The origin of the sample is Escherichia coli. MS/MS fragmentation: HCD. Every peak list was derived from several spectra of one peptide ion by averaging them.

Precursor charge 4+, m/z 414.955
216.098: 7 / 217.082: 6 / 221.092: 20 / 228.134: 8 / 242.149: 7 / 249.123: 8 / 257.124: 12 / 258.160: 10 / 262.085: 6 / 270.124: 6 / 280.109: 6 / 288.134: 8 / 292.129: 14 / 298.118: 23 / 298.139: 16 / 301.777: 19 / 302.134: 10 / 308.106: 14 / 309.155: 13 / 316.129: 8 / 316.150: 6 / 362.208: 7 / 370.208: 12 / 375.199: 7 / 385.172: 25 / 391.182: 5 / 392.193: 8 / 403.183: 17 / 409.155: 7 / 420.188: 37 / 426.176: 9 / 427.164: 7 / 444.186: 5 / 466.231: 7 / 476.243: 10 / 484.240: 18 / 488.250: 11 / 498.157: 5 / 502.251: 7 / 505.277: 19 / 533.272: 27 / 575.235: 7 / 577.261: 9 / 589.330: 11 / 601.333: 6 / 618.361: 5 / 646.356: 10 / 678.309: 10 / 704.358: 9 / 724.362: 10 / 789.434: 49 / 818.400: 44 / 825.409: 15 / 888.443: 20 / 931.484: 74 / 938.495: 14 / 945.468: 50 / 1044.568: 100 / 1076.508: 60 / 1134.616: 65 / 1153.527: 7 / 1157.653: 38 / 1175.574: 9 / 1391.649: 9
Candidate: YGAQIIINDIT(ph)AER
Certainty: good
Chemical formula: C69H114N19O26P | Monoisotopic mass: 1655.7920 Da | Share of listed intensity explained: 13% | Protein match: 5-keto-D-gluconate 5-reductase (idnO, P0A9P9) | Position in protein: 32-45 | Taxon: Escherichia coli
Labelled peaks: 221.09 is b2 | 292.13 is b3 | 375.20 is y3 | 392.19 is a4 | 420.19 is b4 | 505.28 is a5 | 533.27 is b5 | 618.36 is a6 | 646.36 is b6